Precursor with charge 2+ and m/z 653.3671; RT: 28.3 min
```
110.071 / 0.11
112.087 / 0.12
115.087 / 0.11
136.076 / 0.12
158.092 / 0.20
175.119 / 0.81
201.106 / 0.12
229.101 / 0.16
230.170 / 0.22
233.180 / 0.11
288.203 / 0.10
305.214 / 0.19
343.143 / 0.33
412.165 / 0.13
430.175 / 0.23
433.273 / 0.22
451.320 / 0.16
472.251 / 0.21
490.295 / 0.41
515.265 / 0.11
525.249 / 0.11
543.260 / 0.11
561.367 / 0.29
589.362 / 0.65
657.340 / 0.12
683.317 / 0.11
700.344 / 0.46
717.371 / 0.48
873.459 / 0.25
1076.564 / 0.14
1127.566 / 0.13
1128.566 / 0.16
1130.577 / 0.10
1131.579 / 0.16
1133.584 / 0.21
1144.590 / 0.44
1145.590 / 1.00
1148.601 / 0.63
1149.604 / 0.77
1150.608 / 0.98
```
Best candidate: (+304.21)-QGVPMNSLR
Est. probability: 99%
Modified residues: a TMTpro tag on the N-terminus
Monoisotopic mass: 1304.7195 Da
Precursor error: +0.1 ppm
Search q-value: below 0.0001
Neutral mass: 1304.720 Da
Order not fixed by the main ion series: P4-S7
Explained peaks: 175.119 y1; 589.362 b3; 717.371 y6; 700.344 y6-NH3; 490.295 b2; 343.143 int. PMN; 561.367 a3; 873.459 y8; 430.175 int. PMNS; 433.273 b1; 472.251 y4-NH3; 158.092 y1-NH3; 305.214 tag ion; 112.087 imm. R-NH3; 543.260 int. PMNSL; 288.203 y2

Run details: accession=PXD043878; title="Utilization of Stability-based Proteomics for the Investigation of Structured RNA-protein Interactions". The sample is from Homo sapiens. Sample details: strain: LNCaP; material: nuclear lysate. The sample was digested using trypsin. Acquisition: HCD on Orbitrap Exploris 480.